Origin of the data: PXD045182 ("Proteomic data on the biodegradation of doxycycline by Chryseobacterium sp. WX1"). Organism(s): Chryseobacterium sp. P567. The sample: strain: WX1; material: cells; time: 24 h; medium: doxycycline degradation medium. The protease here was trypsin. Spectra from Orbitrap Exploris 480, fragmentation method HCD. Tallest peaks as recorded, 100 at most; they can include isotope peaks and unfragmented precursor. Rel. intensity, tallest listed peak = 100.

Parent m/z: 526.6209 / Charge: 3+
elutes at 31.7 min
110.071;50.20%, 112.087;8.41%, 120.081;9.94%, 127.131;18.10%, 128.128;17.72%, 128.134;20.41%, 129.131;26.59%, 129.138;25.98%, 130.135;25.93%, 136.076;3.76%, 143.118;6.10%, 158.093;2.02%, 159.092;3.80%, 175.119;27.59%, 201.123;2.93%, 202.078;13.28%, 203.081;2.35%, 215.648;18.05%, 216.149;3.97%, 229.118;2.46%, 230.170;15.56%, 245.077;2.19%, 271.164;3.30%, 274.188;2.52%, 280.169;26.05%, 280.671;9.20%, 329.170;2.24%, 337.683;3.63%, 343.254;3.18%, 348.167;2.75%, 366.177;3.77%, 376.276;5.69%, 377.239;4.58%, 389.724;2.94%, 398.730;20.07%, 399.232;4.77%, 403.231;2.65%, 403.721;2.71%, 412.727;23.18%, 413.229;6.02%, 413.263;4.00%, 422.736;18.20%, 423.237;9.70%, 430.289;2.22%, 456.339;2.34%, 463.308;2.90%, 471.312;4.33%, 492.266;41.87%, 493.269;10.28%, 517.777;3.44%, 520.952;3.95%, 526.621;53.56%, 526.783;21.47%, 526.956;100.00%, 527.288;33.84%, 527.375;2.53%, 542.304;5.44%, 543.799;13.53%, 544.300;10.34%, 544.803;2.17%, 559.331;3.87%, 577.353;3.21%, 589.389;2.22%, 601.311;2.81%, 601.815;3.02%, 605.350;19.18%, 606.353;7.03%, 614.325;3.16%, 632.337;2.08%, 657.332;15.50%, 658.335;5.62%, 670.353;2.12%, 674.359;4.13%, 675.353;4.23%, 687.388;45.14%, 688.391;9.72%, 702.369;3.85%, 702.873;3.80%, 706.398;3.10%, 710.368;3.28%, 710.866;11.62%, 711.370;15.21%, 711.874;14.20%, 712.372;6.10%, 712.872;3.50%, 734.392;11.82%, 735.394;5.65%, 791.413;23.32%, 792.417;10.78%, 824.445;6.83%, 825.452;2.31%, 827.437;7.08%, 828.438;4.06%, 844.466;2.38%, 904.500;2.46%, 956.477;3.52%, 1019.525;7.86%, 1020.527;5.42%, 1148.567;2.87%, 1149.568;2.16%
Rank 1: (+229.16)-FDIEGIDEVRR - almost certain
Modified residues: a TMT 6/10/11-plex tag on the N-terminus; Elemental formula: C66[13C]4H113N18[15N]O22; Error: -0.2 ppm; Bond coverage: 9 of 10; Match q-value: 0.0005; Residues whose order the peaks leave open: V9-R10
Fragment ions:
ion	m/z
p 3+ iso1	526.956
p 3+	526.621
b2	492.266
p 3+ iso2	527.288
y1	175.119
reporter	129.131
y4 2+	280.169
reporter	129.138
reporter	130.135
b5	791.413
reporter	128.134
b3	605.350
y7 2+	422.736
reporter	127.131
y3 2+	215.648
reporter	128.128
tag ion	230.170
y5-NH3	657.332
y9 2+	543.799
b4	734.392
b5 iso1	792.417
y9 2+ iso1	544.300
b2 iso1	493.269
Imm-F	120.081
y7 2+ iso1	423.237
y4 2+ iso1	280.671
Imm-R-NH3	112.087
b7	1019.525
y7-NH3	827.437
b3 iso1	606.353
b4 iso1	735.394
y5-NH3 iso1	658.335
y4-NH3	542.304
b7 iso1	1020.527
b1	377.239
y5	674.359
y7-NH3 iso1	828.438
y3-NH3	413.263
y3 2+ iso1	216.149
y4	559.331
b10 2+	702.369
b10 2+ iso1	702.873
y5 2+	337.683
y8-NH3	956.477
y4-H2O 2+	271.164
a3	577.353
a4	706.398
y10 2+ iso1	601.815
int DI-CO	201.123
b8	1148.567
y10 2+	601.311
int DI	229.118
b6	904.500
y7	844.466
y5-NH3 2+	329.170
y3	430.289
int DE	245.077
y9 2+ iso2	544.803
b8 iso1	1149.568
y1-NH3	158.093